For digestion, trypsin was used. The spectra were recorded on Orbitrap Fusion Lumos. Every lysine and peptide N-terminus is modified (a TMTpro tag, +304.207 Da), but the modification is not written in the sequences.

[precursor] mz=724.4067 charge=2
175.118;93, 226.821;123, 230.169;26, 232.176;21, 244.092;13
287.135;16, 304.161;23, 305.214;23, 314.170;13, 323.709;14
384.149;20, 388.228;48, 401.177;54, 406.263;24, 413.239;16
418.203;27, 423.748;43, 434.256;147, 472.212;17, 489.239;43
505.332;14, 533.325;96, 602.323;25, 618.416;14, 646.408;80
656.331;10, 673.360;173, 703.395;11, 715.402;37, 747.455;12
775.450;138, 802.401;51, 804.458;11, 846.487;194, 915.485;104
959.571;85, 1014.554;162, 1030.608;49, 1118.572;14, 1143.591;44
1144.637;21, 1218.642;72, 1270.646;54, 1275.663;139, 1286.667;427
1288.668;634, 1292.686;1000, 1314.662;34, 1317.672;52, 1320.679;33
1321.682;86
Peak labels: 175.12 [y1 +R] | 304.16 [y2 +E] | 418.20 [y3 +N] | 489.24 [y4 +A] | 602.32 [y5 +L] | 673.36 [y6 +A] | 802.40 [y7 +E] | 915.49 [y8 +L] | 1014.55 [y9 +V] | 434.26 [b1 +E] | 533.33 [b2 +V] | 646.41 [b3 +L] | 775.45 [b4 +E] | 846.49 [b5 +A] | 959.57 [b6 +L] | 1030.61 [b7 +A] | 287.14 [y2-NH3] | 401.18 [y3-NH3] | 472.21 [y4-NH3] | 656.33 [y6-NH3] | 406.26 [a1] | 505.33 [a2] | 618.42 [a3] | 747.46 [a4] | 715.40 [prec-H2O++] | 314.17 [int. LEA] | 413.24 [int. VLEA] | 305.21 [intact tag]
Ranking:
1) EVLEALANER	99%
Elemental formula: C56[13C]7H107N15[15N]2O21 | Monoisotopic mass: 1446.8003 Da | Precursor error: -1.0 ppm | Bond coverage: 9 of 9 | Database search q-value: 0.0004 | Precursor neutral mass: 1446.799 Da